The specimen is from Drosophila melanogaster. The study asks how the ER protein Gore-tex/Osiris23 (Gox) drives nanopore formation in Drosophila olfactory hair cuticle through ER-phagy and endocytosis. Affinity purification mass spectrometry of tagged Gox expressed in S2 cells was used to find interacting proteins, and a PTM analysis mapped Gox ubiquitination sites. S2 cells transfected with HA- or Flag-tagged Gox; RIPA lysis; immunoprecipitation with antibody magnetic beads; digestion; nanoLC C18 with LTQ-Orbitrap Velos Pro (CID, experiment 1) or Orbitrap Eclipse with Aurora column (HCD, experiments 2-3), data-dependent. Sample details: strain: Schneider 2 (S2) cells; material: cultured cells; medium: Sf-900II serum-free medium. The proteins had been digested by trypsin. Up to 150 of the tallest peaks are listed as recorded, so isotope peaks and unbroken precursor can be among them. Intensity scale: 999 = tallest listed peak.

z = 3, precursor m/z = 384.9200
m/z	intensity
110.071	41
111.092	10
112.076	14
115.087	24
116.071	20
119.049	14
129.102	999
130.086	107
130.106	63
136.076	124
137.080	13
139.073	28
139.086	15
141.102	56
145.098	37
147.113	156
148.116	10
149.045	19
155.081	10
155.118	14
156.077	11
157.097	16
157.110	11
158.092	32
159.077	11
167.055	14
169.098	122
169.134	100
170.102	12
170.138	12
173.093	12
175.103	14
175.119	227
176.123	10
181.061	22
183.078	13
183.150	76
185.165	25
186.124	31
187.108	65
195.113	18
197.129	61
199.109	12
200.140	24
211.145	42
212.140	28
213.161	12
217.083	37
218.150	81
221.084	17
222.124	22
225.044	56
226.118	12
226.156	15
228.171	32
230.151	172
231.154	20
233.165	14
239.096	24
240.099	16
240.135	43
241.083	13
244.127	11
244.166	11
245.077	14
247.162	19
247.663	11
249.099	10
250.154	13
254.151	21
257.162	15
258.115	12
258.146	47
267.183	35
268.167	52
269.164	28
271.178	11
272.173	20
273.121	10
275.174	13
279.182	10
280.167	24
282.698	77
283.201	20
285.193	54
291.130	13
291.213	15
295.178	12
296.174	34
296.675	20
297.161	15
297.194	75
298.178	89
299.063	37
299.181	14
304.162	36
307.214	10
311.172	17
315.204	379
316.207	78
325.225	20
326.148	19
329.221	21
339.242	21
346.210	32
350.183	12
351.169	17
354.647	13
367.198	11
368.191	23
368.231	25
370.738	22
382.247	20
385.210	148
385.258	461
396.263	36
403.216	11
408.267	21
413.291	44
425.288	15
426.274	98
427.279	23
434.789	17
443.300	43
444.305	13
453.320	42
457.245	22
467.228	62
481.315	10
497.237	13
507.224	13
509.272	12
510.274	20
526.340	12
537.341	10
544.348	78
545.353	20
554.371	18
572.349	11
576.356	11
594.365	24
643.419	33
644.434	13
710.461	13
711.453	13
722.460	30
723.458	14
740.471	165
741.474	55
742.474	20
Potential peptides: {"KGVKPVTKPAK": "99%"}
Precursor error: -0.7 ppm
Matched intensity: 49%
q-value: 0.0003
Protein's organism: Drosophila melanogaster
Neutral mass: 1151.738 Da
Residues the ladder does not order: K1-G2
Ions assigned: 129.102 y1-H2O, 130.086 y1-NH3, 130.106 y1-H2O 13C, 147.113 y1, 148.116 y1 13C, 169.098 b2-NH3, 170.102 b2-NH3 13C, 186.124 b2, 200.140 y2-H2O, 218.150 y2, 247.162 b5-NH3^2+, 247.663 b5-NH3^2+ 13C, 267.183 b3-H2O, 268.167 b3-NH3, 285.193 b3, 297.194 y3-H2O, 298.178 y3-NH3, 299.181 y3-NH3 13C, 315.204 y3, 316.207 y3 13C, 325.225 internal VKP, 329.221 internal VTK, 370.738 y7^2+, 382.247 internal GVKP, 396.263 b4-NH3, 413.291 b4, 425.288 y4-H2O, 426.274 y4-NH3, 427.279 y4-NH3 13C, 434.789 y8^2+, 443.300 y4, 444.305 y4 13C, 526.340 y5-H2O, 544.348 y5, 545.353 y5 13C, 594.365 internal PVTKPA, 643.419 y6, 710.461 b7, 722.460 y7-H2O, 723.458 y7-H2O 13C, 740.471 y7, 741.474 y7 13C, 742.474 y7 13C2